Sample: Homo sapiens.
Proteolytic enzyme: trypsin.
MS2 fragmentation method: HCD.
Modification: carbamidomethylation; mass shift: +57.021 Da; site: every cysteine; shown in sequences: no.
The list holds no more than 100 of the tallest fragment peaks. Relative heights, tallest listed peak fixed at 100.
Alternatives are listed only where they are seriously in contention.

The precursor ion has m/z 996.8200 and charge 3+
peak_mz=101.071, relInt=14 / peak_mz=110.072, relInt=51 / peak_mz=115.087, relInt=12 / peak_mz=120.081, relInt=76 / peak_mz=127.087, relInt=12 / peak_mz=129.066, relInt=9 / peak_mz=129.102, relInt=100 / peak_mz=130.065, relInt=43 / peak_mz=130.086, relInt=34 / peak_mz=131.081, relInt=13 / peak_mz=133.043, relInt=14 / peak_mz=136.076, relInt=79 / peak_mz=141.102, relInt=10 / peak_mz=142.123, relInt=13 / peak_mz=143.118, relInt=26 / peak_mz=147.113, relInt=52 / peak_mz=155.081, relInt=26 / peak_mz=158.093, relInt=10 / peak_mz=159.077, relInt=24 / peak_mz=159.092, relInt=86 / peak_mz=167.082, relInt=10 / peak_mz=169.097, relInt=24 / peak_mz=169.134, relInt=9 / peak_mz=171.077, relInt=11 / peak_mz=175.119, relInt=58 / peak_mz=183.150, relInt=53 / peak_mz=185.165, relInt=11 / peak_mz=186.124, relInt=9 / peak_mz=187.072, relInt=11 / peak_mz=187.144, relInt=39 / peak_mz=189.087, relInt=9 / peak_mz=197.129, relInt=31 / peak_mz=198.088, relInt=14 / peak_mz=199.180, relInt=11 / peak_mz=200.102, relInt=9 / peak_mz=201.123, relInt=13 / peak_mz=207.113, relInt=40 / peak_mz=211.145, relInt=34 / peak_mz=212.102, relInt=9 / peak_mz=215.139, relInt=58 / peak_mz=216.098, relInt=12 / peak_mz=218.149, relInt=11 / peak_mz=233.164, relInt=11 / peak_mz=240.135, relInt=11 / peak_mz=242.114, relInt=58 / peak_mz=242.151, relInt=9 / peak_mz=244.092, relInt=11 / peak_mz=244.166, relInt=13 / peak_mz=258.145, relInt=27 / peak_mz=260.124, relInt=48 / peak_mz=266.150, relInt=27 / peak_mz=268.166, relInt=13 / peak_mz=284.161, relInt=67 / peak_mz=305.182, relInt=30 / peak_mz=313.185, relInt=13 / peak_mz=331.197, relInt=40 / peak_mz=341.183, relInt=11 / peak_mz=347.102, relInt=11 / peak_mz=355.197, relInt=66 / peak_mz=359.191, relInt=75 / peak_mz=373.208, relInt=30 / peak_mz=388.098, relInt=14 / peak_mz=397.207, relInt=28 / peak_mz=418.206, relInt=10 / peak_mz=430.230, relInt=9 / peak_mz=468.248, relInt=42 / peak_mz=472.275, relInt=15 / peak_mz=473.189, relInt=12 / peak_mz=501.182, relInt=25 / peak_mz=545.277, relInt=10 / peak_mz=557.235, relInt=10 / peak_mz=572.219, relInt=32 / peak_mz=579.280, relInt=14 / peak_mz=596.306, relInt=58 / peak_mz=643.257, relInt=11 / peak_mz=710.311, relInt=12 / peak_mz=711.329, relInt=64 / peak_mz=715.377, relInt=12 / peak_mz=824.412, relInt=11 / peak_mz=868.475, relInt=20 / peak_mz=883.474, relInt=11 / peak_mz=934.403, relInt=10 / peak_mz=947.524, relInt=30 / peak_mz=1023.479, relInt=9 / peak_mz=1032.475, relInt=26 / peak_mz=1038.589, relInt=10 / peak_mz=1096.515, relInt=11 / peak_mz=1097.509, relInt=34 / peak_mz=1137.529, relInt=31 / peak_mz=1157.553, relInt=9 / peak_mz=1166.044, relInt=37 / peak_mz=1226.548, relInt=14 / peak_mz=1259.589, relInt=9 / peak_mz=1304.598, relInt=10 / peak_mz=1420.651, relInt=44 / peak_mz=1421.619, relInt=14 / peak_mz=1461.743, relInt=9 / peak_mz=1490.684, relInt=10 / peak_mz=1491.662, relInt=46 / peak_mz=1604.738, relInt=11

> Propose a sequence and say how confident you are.
* ITSAVWGPLGECIIAGHESGELN[Deamidated]QYSAK	0.95

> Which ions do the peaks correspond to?
ion	m/z
y1-H2O	129.102
immonium W	159.092
immonium Y	136.076
int(TSAV)	359.191
b3-H2O	284.161
b4-H2O	355.197
y6	711.329
b2	215.139
y5	596.306
int(TSA-H2O)	242.114
int(PL-CO)	183.150
y1	147.113
immonium H	110.072
int(TSA)	260.124
y14	1491.662
y13	1420.651
y4	468.248
a2	187.144
y22²⁺	1166.044
y10	1097.509
int(PL)	211.145
y1-NH3	130.086
y21²⁺	1137.529
b2-H2O	197.129
b4	373.208
y3	305.182
int(PLGE)	397.207
int(SAV)	258.145
y19²⁺	1032.475
int(GP)	155.081
int(SA)	159.077
b5	472.275
y11	1226.548
y5-NH3	579.280
immonium Q	101.071
immonium C(cam)	133.043
y2-NH3	201.123
int(SA-CO)	131.081
int(GPL)	268.166
int(GP-CO)	127.087
b7	715.377
int(N[Deamidated]Q-CO)	216.098
y2	218.149
int(SAV-H2O)	240.135
int(N[Deamidated]Q)	244.092
int(TS-H2O)	171.077
int(GEC)	347.102
int(GE)	187.072
y7	824.412
y15	1604.738
int(PLGEC)	557.235
int(TS)	189.087
int(AG)	129.066
y19-H2O²⁺	1023.479
int(IAG)	242.151

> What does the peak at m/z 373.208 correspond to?
That peak, m/z 373.208, is b4: the first 4 residues (ITSA), charge 1+.

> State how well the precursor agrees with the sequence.
The expected m/z is 996.8184, making the error +1.6 ppm.

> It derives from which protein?
Eukaryotic translation initiation factor 3 subunit I (EIF3I, Q13347), residues 149 to 176.